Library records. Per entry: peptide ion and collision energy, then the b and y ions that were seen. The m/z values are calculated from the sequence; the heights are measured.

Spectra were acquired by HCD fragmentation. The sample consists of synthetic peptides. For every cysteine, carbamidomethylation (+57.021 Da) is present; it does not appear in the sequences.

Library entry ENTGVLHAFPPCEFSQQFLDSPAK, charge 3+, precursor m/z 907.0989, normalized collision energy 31
147.113 100 y1
218.150 3 y2
244.093 9 b2
315.203 14 y3
345.140 3 b3
376.190 1 b7 2+
389.211 1 y7 2+
402.235 36 y4
517.262 20 y5
517.269 20 y9 2+
582.296 8 b11 2+
614.314 7 b6
630.346 12 y6
634.320 11 y11 2+
662.311 2 b12 2+
698.841 2 y12 2+
726.832 9 b13 2+
751.373 11 b7
777.414 13 y7
800.367 4 b14 2+
822.410 12 b8
827.383 4 y14 2+
875.909 15 y15 2+
905.473 18 y8
949.443 7 y16 2+
969.479 29 b9
971.941 1 b17 2+
1033.531 3 y9
1045.475 2 b18 2+
1053.491 3 y18 2+
1120.563 12 y10
1238.602 4 y22 2+
1267.632 10 y11
1452.658 3 b13
1686.758 1 b15
1750.811 1 y15

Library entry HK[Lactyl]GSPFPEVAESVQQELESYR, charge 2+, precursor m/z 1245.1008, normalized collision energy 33
175.119 30 y1
338.182 100 y2
395.204 12 b3
425.214 21 y3
482.236 29 b4
554.257 9 y4
667.341 15 y5
726.357 30 b6
882.426 8 y15 2+
952.452 12 b8
1052.501 19 y8
1238.601 24 y10
1367.644 13 y11
1438.681 32 y12
1537.749 17 y13
1763.845 51 y15

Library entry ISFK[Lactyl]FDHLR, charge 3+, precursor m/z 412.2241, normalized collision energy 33
175.119 29 y1
201.123 5 b2
213.135 3 y3 2+
270.648 1 y4 2+
288.203 14 y2
344.182 4 y5 2+
348.192 9 b3
425.262 70 y3
444.240 28 y6 2+
517.775 8 y7 2+
540.289 37 y4
561.291 4 y8 2+
687.357 100 y5
887.473 59 y6
1034.542 2 y7

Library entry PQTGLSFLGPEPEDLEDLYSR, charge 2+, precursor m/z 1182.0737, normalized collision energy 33
175.119 100 y1
226.119 78 b2
262.151 16 y2
327.166 34 b3
384.188 33 b4
497.272 31 b5
538.298 87 y4
731.372 25 b7
895.452 53 y7
1010.479 17 y8
1236.574 60 y10
1519.691 65 y13

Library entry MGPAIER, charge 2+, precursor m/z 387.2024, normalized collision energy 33
175.119 66 y1
189.069 8 b2
286.122 5 b3
293.171 41 y5 2+
304.162 15 y2
321.682 3 y6 2+
417.246 47 y3
488.283 99 y4
585.336 41 y5
642.357 100 y6